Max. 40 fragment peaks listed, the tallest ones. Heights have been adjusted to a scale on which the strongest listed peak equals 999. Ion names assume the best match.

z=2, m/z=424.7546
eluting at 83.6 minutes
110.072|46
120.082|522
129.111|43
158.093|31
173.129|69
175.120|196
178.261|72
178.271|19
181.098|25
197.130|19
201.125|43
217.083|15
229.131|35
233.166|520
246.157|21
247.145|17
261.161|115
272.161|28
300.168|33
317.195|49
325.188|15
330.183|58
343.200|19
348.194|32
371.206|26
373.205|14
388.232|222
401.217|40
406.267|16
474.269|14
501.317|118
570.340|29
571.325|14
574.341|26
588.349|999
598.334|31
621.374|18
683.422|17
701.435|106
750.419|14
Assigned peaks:
- y1, 175.120
- y2, 246.157
- y3, 317.195
- y4, 388.232
- y5, 501.317
- y6, 588.349
- y7, 701.435
- b2, 261.161
- b3, 348.194
- y1-NH3, 158.093
- y2-NH3, 229.131
- y3-NH3, 300.168
- y4-NH3, 371.206
- y6-H2O, 570.340
- y6-NH3, 571.325
- y7-H2O, 683.422
- b3-H2O, 330.183
- a2, 233.166
- internal LS-CO, 173.129
- internal LS, 201.125
- internal SIA, 272.161
- internal SIAA, 343.200
- immonium F, 120.082
Assignment: FLSIAAAR (99%)
Chemical formula: C39H65N11O10
Mass error: +3.6 ppm
Share of listed intensity explained: 88%
Bonds covered: 7 of 7
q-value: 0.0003
Source protein: UDP-N-acetylmuramoyl-L-alanyl-D-glutamate--2,6-diaminopimelate ligase (murE, Q2K6B6)
Protein positions: 109-116
Residues whose order the peaks leave open: none

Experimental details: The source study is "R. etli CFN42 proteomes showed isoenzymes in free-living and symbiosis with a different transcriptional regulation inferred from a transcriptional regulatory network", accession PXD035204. Species sampled: Rhizobium etli CFN 42. Experimental condition: strain: CFN42; material: bacteroids from root nodules; setting: symbiosis with Phaseolus vulgaris; time: 18 days post-inoculation. Peptides were produced with trypsin as the protease. Spectra were acquired by HCD fragmentation; the instrument was LTQ.